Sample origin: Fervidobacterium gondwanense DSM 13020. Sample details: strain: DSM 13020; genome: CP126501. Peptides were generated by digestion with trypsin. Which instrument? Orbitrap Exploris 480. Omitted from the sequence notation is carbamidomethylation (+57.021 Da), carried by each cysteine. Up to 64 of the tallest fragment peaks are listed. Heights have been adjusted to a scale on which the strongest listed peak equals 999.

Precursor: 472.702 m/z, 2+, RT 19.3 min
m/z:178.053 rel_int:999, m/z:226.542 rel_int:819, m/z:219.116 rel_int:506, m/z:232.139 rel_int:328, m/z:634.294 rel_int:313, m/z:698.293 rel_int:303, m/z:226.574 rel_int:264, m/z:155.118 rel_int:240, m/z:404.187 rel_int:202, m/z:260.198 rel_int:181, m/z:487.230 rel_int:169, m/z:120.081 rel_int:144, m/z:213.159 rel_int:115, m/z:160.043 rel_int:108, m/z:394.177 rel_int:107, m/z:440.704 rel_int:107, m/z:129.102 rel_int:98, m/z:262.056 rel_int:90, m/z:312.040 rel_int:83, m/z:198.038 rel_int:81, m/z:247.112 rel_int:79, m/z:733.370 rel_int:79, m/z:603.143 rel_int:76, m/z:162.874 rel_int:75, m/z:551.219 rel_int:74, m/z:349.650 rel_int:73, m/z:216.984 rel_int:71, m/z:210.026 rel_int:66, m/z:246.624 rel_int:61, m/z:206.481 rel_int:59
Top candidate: M[+15.9949]VFM[+15.9949]GDGR - 99%
Theoretical neutral mass: 943.3892 Da | Bonds covered: 4 of 7 | From protein: Ornithine carbamoyltransferase (SAMN02745226_01553, A0A1M7T590) | Species: Fervidobacterium gondwanense | Order not shown by the fragments: M1-V2, G5-D6, G7-R8
Fragment assignments: 232.139 y(2)+; 404.187 y(4)+; 551.219 y(5)+; 698.293 y(6)+; 349.650 y(6)++; 247.112 b(2)+; 394.177 b(3)+; 634.294 y(6)-CH4SO+; 219.116 a(2)+; 440.704 p-CH4SO++; 120.081 Imm-F